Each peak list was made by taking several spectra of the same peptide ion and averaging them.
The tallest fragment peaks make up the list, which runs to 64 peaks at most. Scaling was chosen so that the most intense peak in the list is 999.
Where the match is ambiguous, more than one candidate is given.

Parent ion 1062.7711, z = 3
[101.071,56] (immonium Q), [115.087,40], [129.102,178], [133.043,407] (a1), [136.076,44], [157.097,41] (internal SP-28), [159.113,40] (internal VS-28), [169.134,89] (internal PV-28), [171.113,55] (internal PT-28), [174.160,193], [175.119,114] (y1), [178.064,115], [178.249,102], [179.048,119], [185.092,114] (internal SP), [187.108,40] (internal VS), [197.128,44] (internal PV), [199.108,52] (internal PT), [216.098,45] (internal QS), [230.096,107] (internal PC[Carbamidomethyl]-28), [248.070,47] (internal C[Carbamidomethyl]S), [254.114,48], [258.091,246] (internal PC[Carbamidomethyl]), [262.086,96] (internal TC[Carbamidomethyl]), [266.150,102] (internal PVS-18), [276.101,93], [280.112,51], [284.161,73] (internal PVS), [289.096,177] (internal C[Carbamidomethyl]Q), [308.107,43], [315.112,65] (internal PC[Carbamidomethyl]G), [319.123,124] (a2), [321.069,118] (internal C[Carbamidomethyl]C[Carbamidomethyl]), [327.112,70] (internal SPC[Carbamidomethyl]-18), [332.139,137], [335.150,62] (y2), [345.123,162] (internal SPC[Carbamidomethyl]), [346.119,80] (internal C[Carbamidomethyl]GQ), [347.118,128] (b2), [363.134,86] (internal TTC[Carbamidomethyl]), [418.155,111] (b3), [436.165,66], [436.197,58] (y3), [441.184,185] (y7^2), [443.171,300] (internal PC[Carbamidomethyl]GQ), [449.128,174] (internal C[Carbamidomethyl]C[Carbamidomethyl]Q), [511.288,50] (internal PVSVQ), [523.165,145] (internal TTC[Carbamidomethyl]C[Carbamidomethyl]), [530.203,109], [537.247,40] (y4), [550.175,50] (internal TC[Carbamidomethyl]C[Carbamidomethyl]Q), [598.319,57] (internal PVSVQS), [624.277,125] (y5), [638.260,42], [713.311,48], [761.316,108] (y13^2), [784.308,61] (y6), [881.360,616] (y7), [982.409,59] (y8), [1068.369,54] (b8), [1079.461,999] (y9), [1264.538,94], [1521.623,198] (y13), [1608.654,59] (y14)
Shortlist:
1. C[Carbamidomethyl]WATTC[Carbamidomethyl]C[Carbamidomethyl]QPVSVQSPC[Carbamidomethyl]GQPTPC[Carbamidomethyl]STTC[Carbamidomethyl]R (prob. 0.99)
Mods: carbamidomethylation on C1, carbamidomethylation on C6, carbamidomethylation on C7, carbamidomethylation on C16, carbamidomethylation on C22 and carbamidomethylation on C26 | Intensity explained: 81% | Cleavages seen: 14 of 26 | Protein match: Keratin-associated protein 2-2 (KRTAP2-2, Q9BYT5) | Protein positions: 93-119 | Species: Homo sapiens

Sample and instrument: The sample was obtained from Homo sapiens. Peptide fragmentation: HCD.